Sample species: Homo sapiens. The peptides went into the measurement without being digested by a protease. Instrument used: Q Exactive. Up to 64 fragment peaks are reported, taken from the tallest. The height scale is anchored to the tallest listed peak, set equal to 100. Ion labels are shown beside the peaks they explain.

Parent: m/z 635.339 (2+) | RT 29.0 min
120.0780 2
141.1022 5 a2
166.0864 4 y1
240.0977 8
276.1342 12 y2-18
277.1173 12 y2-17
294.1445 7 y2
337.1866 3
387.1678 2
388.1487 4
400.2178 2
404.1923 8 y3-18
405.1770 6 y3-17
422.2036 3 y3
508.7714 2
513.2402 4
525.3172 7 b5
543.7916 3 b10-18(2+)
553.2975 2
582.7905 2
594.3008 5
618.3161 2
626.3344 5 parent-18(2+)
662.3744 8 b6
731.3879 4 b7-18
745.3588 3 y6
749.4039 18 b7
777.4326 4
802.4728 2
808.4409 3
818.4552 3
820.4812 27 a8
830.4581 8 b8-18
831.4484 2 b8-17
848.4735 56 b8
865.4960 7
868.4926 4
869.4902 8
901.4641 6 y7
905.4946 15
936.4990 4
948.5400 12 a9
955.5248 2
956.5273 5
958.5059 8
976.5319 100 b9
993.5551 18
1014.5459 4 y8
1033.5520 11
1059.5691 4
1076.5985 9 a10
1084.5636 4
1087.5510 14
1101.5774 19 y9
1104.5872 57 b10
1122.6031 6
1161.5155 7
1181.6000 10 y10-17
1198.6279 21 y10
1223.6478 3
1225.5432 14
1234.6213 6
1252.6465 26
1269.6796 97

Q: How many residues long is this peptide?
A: Length: 11 residues.

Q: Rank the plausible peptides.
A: APSLRHSVQQF [almost certain, 99%]